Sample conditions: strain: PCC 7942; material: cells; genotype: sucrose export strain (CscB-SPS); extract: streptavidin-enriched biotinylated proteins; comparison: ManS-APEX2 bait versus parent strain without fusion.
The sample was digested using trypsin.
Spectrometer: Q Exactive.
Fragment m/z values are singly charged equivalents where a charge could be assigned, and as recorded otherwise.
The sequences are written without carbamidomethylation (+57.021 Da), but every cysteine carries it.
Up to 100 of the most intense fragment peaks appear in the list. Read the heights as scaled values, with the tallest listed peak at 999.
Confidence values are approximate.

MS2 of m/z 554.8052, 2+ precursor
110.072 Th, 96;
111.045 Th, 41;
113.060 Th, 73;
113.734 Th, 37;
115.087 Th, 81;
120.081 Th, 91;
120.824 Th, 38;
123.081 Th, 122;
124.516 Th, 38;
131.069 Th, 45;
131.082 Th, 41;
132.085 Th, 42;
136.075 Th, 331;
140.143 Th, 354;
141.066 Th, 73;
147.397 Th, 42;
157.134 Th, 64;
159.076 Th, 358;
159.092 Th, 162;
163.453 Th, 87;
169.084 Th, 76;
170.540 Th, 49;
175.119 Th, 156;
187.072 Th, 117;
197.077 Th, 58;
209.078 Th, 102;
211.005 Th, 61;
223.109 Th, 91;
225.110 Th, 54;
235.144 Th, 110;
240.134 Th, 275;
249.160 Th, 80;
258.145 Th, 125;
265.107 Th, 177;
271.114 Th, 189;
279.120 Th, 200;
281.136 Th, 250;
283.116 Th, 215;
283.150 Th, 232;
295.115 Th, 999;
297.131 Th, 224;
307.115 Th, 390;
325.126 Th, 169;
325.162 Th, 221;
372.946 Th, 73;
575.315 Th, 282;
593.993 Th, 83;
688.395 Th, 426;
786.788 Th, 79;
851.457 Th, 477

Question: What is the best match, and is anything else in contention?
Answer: ASVYLSELAR (prob. 99%)

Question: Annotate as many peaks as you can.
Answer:
175.119 → y1+
575.315 → y5+
688.395 → y6+
851.457 → y7+
159.076 → b2+
258.145 → b3+
141.066 → b2-H2O+
240.134 → b3-H2O+
131.082 → a2+
136.075 → imm Y

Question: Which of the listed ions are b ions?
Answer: b2 and b3.